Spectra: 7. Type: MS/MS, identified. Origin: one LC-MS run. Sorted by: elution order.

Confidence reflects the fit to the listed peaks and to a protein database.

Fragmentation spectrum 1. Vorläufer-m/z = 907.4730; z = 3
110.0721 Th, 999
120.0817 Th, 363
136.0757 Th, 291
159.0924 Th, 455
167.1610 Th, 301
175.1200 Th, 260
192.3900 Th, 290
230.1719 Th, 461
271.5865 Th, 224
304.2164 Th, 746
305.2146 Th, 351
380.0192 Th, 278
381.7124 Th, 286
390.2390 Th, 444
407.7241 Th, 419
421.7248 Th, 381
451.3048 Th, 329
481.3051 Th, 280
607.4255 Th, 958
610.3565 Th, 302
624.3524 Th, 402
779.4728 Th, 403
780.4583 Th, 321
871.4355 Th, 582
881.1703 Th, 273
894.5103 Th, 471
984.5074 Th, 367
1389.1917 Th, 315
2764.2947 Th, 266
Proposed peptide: [TMTpro]-GFTTC[Carbamidomethyl]IVTNNWLDDGDK[TMTpro]R [high, 90%]
Modifications: a TMTpro tag on the N-terminus, carbamidomethylation on C5 and a TMTpro tag on K17
Formula: C106[13C]14H188N28[15N]4O37S
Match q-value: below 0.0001
Explained peaks: 120.0817 (imm(F)) | 159.0924 (imm(W)) | 175.1200 (y(1)) | 304.2164 (y(2) 2+) | 305.2146 (cleaved tag) | 390.2390 (y(4) 2+) | 607.4255 (y(2)) | 610.3565 (b(3)) | 779.4728 (y(4)) | 871.4355 (b(5)) | 894.5103 (y(5))

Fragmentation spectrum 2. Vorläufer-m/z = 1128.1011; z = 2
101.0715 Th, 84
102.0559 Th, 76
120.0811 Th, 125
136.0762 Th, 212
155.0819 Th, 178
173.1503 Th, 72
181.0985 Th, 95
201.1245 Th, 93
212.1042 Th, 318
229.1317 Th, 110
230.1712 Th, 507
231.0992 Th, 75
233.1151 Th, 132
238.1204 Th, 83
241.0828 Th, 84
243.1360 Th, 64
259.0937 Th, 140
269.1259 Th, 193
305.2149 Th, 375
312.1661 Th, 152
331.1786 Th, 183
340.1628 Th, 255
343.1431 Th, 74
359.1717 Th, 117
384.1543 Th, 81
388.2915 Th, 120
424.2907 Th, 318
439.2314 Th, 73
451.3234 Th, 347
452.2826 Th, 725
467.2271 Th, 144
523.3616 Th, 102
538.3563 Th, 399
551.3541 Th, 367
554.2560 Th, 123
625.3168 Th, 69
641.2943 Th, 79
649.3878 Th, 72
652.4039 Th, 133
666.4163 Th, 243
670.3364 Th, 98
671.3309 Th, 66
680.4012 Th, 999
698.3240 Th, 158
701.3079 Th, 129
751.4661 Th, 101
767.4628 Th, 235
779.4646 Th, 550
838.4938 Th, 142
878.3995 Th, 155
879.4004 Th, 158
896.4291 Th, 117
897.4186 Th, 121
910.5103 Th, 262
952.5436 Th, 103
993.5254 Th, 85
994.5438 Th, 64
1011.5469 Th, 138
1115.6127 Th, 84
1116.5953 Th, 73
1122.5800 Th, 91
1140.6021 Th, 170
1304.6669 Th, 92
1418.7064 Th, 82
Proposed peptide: [TMTpro]-FVEVMTEYNATQSK[TMTpro] [very high, 99%]
Modifications: a TMTpro tag on the N-terminus and a TMTpro tag on K14
Formula: C88[13C]14H161N19[15N]4O31S
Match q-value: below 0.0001
Explained peaks: 101.0715 (imm(Q)) | 102.0559 (imm(E)) | 120.0811 (imm(F)) | 136.0762 (imm(Y)) | 231.0992 (TE internal) | 305.2149 (cleaved tag) | 424.2907 (a(1)) | 451.3234 (y(1)) | 452.2826 (b(1)) | 523.3616 (a(2)) | 538.3563 (y(2)) | 551.3541 (b(2)) | 649.3878 (y(3)-NH3) | 652.4039 (a(3)) | 666.4163 (y(3)) | 680.4012 (b(3)) | 767.4628 (y(4)) | 779.4646 (b(4)) | 838.4938 (y(5)) | 910.5103 (b(5)) | 952.5436 (y(6)) | 1011.5469 (b(6)) | 1115.6127 (y(7)) | 1122.5800 (b(7)-H2O) | 1140.6021 (b(7))

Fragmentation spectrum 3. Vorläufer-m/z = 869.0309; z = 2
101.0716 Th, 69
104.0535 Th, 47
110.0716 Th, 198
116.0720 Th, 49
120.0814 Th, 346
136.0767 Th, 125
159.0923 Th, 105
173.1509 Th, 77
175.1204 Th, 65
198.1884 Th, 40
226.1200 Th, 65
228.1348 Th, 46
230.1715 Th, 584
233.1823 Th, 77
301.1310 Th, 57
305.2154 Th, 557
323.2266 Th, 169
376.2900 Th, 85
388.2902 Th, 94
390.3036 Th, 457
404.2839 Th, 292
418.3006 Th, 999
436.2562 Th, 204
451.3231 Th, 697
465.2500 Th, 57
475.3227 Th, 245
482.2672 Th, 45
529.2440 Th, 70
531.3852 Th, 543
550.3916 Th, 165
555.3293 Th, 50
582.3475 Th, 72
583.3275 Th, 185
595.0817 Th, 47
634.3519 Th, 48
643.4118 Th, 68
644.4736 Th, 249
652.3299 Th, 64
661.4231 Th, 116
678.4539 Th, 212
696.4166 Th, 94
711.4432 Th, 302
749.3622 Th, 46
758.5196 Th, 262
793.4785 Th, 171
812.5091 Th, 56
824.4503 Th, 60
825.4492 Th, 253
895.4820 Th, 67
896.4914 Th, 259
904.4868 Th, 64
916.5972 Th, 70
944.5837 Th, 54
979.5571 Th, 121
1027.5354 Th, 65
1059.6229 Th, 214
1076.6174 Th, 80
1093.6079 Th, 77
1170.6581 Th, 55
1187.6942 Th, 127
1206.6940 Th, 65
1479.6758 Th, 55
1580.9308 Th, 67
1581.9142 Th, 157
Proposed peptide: [TMTpro]-IILNWDQVK[TMTpro] [high, 90%]
Modifications: a TMTpro tag on the N-terminus and a TMTpro tag on K9
Formula: C69[13C]14H135N15[15N]4O20
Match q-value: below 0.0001
Explained peaks: 101.0716 (imm(Q)) | 159.0923 (imm(W)) | 228.1348 (LN internal) | 301.1310 (NW internal) | 305.2154 (cleaved tag) | 390.3036 (a(1)) | 418.3006 (b(1)) | 451.3231 (y(1)) | 529.2440 (LNWD internal) | 531.3852 (b(2)) | 550.3916 (y(2)) | 644.4736 (b(3)) | 661.4231 (y(3)-NH3) | 678.4539 (y(3)) | 758.5196 (b(4)) | 793.4785 (y(4)) | 916.5972 (a(5)) | 944.5837 (b(5)) | 979.5571 (y(5)) | 1059.6229 (b(6)) | 1093.6079 (y(6)) | 1170.6581 (b(7)-NH3) | 1187.6942 (b(7)) | 1206.6940 (y(7))
Another precursor seems to contribute: [TMTpro]-MFLEAMPYK[TMTpro] (2+, m/z 869.49): 583.3275 (b(2)) | 696.4166 (b(3)) | 711.4432 (y(3)) | 896.4914 (b(5)) | 1027.5354 (b(6))

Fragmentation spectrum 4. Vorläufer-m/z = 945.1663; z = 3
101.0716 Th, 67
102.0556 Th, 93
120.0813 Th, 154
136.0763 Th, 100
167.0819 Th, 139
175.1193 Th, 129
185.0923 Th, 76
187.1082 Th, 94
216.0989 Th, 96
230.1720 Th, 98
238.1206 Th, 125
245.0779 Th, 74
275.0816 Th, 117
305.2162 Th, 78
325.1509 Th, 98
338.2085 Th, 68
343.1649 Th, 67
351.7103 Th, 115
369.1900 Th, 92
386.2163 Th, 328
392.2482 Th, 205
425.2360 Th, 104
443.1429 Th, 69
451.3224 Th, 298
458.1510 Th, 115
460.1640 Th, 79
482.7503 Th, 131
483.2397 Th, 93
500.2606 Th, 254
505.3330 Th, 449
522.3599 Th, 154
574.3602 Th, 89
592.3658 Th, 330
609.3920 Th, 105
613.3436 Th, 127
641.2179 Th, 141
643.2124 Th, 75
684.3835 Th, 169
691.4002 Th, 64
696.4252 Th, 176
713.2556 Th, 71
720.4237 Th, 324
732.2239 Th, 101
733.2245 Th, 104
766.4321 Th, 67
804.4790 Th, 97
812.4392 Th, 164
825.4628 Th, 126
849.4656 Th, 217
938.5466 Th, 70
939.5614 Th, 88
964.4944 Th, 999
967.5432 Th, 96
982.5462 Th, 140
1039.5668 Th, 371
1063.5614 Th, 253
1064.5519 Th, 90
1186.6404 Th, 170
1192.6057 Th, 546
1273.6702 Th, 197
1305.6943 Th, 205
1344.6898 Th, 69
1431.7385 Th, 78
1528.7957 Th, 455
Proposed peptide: [TMTpro]-SISQEDVELPSASFGGLQALNPNR [very high, 99%]
Modifications: a TMTpro tag on the N-terminus
Formula: C116[13C]7H198N32[15N]2O42
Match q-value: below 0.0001
Explained peaks: 101.0716 (imm(Q)) | 102.0556 (imm(E)) | 120.0813 (imm(F)) | 167.0819 (PS-H2O internal) | 175.1193 (y(1)) | 185.0923 (PS internal) | 216.0989 (SQ internal) | 245.0779 (ED internal) | 305.2162 (cleaved tag) | 343.1649 (PSAS internal) | 369.1900 (y(3)-NH3) | 386.2163 (y(3)) | 392.2482 (b(1)) | 500.2606 (y(4)) | 505.3330 (b(2)) | 574.3602 (b(3)-H2O) | 592.3658 (b(3)) | 613.3436 (y(5)) | 684.3835 (y(6)) | 720.4237 (b(4)) | 812.4392 (y(7)) | 849.4656 (b(5)) | 964.4944 (b(6)) | 982.5462 (y(9)) | 1039.5668 (y(10)) | 1063.5614 (b(7)) | 1186.6404 (y(11)) | 1192.6057 (b(8)) | 1273.6702 (y(12)) | 1305.6943 (b(9)) | 1431.7385 (y(14)) | 1528.7957 (y(15))

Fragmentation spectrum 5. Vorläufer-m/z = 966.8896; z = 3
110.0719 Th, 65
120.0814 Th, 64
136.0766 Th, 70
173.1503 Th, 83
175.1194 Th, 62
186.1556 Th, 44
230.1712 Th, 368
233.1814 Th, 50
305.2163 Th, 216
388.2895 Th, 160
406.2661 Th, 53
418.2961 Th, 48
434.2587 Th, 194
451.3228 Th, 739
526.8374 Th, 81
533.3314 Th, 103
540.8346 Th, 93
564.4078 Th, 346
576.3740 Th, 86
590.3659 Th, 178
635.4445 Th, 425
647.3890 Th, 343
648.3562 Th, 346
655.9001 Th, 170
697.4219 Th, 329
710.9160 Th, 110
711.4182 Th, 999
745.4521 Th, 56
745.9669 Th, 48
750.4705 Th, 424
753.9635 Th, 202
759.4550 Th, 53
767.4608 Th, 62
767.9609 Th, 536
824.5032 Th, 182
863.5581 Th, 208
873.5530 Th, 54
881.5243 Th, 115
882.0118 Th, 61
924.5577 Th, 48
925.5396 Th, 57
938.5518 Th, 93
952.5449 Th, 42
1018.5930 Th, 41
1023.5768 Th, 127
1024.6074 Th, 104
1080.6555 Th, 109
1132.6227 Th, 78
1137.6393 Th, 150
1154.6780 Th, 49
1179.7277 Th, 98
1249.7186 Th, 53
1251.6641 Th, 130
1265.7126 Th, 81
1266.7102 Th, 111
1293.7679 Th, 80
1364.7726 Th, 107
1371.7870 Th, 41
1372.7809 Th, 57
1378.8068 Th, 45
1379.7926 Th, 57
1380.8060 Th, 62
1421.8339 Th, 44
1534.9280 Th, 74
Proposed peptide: [TMTpro]-EVDK[TMTpro]VNQIINNC[Carbamidomethyl]IDALK[TMTpro] [very high, 99%]
Modifications: a TMTpro tag on the N-terminus, a TMTpro tag on K4, carbamidomethylation on C12 and a TMTpro tag on K17
Formula: C108[13C]21H219N27[15N]6O38S
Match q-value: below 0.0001
Explained peaks: 305.2163 (cleaved tag) | 406.2661 (a(1)) | 434.2587 (b(1)) | 451.3228 (y(1)) | 533.3314 (b(2)) | 540.8346 (b(4) 2+) | 564.4078 (y(2)) | 590.3659 (b(5) 2+) | 635.4445 (y(3)) | 647.3890 (b(6) 2+) | 648.3562 (b(3)) | 711.4182 (b(7) 2+) | 750.4705 (y(4)) | 759.4550 (b(8)-NH3 2+) | 767.9609 (b(8) 2+) | 824.5032 (b(9) 2+) | 863.5581 (y(5)) | 881.5243 (b(10) 2+) | 938.5518 (b(11) 2+) | 1023.5768 (y(6)) | 1080.6555 (b(4)) | 1132.6227 (b(14) 2+) | 1137.6393 (y(7)) | 1179.7277 (b(5)) | 1251.6641 (y(8)) | 1293.7679 (b(6)) | 1364.7726 (y(9)) | 1421.8339 (b(7)) | 1534.9280 (b(8))

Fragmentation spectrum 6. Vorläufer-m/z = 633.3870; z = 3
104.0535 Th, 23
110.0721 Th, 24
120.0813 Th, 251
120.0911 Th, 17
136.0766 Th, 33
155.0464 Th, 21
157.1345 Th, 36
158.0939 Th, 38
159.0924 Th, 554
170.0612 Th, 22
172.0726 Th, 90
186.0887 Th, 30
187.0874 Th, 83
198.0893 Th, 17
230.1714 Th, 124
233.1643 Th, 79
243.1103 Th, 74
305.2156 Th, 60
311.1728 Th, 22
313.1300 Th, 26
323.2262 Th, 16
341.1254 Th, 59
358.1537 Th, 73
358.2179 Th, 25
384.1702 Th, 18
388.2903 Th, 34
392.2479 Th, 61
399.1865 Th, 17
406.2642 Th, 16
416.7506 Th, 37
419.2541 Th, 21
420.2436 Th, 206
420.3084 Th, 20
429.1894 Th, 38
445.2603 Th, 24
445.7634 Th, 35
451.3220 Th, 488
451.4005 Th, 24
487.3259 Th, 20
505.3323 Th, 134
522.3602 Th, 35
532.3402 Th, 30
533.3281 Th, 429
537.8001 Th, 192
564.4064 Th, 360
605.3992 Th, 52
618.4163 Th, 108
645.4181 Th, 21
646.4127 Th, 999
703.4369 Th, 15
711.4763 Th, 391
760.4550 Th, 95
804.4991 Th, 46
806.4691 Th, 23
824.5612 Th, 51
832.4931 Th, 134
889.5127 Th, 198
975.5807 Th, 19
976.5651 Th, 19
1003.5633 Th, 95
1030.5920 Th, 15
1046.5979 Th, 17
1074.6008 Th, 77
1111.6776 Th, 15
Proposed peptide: [TMTpro]-DLLWGNAIFLK[TMTpro] [very high, 99%]
Modifications: a TMTpro tag on the N-terminus and a TMTpro tag on K11
Formula: C79[13C]14H146N16[15N]4O21
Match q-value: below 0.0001
Explained peaks: 120.0813 (imm(F)) | 158.0939 (NA-CO internal) | 159.0924 (imm(W)) | 172.0726 (GN internal) | 186.0887 (NA internal) | 243.1103 (GNA internal) | 305.2156 (cleaved tag) | 358.1537 (WGN internal) | 392.2479 (a(1)) | 420.2436 (b(1)) | 429.1894 (WGNA internal) | 451.3220 (y(1)) | 505.3323 (a(2)) | 533.3281 (b(2)) | 564.4064 (y(2)) | 618.4163 (a(3)) | 646.4127 (b(3)) | 711.4763 (y(3)) | 804.4991 (a(4)) | 824.5612 (y(4)) | 832.4931 (b(4)) | 889.5127 (b(5)) | 1003.5633 (b(6)) | 1046.5979 (a(7)) | 1074.6008 (b(7))

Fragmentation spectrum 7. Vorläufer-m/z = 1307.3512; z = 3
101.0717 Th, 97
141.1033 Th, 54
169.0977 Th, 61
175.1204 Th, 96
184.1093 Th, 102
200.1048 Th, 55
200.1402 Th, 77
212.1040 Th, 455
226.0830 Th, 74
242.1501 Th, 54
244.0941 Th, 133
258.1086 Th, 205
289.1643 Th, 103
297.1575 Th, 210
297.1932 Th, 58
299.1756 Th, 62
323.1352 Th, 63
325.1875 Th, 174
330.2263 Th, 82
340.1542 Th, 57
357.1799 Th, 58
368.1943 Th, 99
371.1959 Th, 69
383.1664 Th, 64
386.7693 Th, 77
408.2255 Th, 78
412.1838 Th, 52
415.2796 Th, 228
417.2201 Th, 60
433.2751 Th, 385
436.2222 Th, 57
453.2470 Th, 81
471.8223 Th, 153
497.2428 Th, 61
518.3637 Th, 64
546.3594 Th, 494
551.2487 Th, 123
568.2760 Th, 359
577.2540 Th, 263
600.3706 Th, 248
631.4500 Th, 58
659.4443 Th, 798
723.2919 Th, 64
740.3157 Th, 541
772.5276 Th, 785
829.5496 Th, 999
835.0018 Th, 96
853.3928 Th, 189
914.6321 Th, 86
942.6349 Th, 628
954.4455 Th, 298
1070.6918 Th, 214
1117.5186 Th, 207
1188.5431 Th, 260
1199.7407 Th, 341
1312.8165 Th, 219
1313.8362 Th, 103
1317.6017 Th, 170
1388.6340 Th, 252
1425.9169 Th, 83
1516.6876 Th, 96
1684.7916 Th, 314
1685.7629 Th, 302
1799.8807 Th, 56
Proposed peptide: [TMTpro]-QILLGIQELLNEPNIQDPAQAEAYTIYC[Carbamidomethyl]QNR [very high, 99%]
Modifications: a TMTpro tag on the N-terminus and carbamidomethylation on C28
Formula: C166[13C]7H276N44[15N]2O55S
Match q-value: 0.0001
Explained peaks: 101.0717 (imm(Q)) | 141.1033 (PA-CO internal) | 169.0977 (PA internal) | 175.1204 (y(1)) | 184.1093 (PN-CO internal) | 200.1048 (AQ internal) | 212.1040 (PN internal) | 226.0830 (NE-H2O internal) | 242.1501 (IQ internal) | 244.0941 (NE internal) | 258.1086 (QE internal) | 289.1643 (y(2)) | 297.1575 (PAQ internal) | 325.1875 (PNI internal) | 357.1799 (LNE internal) | 368.1943 (PAQA internal) | 371.1959 (IQE internal) | 412.1838 (QDPA internal) | 417.2201 (y(3)) | 433.2751 (b(1)) | 453.2470 (PNIQ internal) | 518.3637 (a(2)) | 546.3594 (b(2)) | 568.2760 (PNIQD internal) | 577.2540 (y(4)) | 631.4500 (a(3)) | 659.4443 (b(3)) | 723.2919 (y(5)-NH3) | 740.3157 (y(5)) | 772.5276 (b(4)) | 829.5496 (b(5)) | 853.3928 (y(6)) | 942.6349 (b(6)) | 954.4455 (y(7)) | 1070.6918 (b(7)) | 1117.5186 (y(8)) | 1188.5431 (y(9)) | 1199.7407 (b(8)) | 1312.8165 (b(9)) | 1317.6017 (y(10)) | 1388.6340 (y(11)) | 1425.9169 (b(10)) | 1516.6876 (y(12)) | 1684.7916 (y(14))

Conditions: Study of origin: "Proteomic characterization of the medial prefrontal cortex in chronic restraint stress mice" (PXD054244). The specimen is from Mus musculus. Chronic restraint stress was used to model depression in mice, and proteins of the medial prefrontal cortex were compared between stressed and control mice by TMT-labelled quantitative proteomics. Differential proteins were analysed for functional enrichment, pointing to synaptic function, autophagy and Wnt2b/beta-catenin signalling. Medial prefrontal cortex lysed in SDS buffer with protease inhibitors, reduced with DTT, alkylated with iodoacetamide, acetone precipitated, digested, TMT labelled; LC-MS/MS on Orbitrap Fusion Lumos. Recorded for this sample: material: medial prefrontal cortex. Protease: trypsin. Analysis was carried out on Orbitrap Fusion Lumos.